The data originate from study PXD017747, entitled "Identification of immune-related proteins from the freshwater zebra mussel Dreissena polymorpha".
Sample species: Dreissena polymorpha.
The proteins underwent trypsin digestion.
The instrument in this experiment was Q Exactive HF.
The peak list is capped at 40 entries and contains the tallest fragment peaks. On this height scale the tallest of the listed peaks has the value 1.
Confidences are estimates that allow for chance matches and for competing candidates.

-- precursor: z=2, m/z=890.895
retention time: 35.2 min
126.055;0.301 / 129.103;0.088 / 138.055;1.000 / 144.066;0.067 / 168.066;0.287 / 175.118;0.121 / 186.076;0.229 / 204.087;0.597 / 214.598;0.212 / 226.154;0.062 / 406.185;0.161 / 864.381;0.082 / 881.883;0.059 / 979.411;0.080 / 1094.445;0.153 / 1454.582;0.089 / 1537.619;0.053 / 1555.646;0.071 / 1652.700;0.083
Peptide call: KPTSC(+57.02)IDDETLDC(+57.02)AR
Estimated probability: 0.99
Molecular formula: C70H117N21O29S2 | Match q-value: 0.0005
Peak annotations:
126.055;0.301 [unknown] / 129.103;0.088 [unknown] / 138.055;1.000 [unknown] / 144.066;0.067 [unknown] / 168.066;0.287 [unknown] / 175.118;0.121 [y1] / 186.076;0.229 [unknown] / 204.087;0.597 [unknown] / 214.598;0.212 [unknown] / 226.154;0.062 [b2] / 406.185;0.161 [y3] / 864.381;0.082 [y7] / 881.883;0.059 [precursor-H2O²⁺] / 979.411;0.080 [y8] / 1094.445;0.153 [y9] / 1454.582;0.089 [y12] / 1537.619;0.053 [y13-H2O] / 1555.646;0.071 [unknown] / 1652.700;0.083 [unknown]